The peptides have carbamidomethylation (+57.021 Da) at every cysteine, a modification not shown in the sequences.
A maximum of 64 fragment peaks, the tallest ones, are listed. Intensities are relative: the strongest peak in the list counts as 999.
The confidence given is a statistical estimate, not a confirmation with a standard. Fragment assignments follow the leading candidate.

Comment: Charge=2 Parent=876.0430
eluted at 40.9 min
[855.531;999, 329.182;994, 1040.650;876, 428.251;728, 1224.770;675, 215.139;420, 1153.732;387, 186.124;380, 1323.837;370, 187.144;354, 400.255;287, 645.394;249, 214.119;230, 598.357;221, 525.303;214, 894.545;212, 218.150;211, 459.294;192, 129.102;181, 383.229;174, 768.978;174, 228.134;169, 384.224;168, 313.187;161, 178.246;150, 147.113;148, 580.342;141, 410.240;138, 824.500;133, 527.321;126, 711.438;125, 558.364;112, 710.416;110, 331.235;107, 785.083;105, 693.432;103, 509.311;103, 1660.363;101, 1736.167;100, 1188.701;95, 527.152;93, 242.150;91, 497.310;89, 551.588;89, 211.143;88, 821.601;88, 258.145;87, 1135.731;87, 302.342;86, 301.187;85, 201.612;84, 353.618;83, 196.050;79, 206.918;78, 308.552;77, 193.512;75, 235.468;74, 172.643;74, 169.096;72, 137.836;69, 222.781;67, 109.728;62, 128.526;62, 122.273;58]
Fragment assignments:
- y1 +K, 147.113
- y2 +A, 218.150
- y3 +I, 331.235
- y5 +GA, 459.294
- y6 +V, 558.364
- y7 +S, 645.394
- y9 +PI, 855.531
- y11 +GK, 1040.650
- y12 +I, 1153.732
- y13 +A, 1224.770
- y14 +V, 1323.837
- y16(2+) +NV, 768.978
- b2 +TL, 215.139
- b3 +N, 329.182
- b4 +V, 428.251
- b5 +V, 527.321
- b6 +A, 598.357
- b7 +I, 711.438
- b10(2+) +GKP, 497.310
- y1-H2O, 129.102
- y12-H2O, 1135.731
- b4-H2O, 410.240
- b5-H2O, 509.311
- b6-H2O, 580.342
- b7-H2O, 693.432
- a2, 187.144
- a3, 301.187
- a4, 400.255
- internal GK, 186.124
- internal PI, 211.143
- internal NV, 214.119
- internal LN, 228.134
- internal AIG, 242.150
- internal NVV, 313.187
- internal NVVA, 384.224
- internal PISVGA, 525.303
Rank 1: TLNVVAIGKPISVGAIAK (99%)
PTMs: none
Mass error: -0.1 ppm
Backbone bonds with an ion: 14 of 17
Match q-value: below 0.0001
Neutral mass: 1750.071 Da
Residues the ladder does not order: T1-L2, G8-K9, G14-A15

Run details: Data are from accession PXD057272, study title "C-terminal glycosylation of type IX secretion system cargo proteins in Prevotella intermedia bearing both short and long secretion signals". In terms of species, the sample is from Prevotella intermedia ATCC 25611 = DSM 20706. The sample: strain: ATCC 25611; medium: brain-heart infusion and tryptic soy broth with hemin, vitamin K and cysteine; time: 24 h growth. Protease used: trypsin. Instrument of acquisition: Orbitrap Fusion Lumos.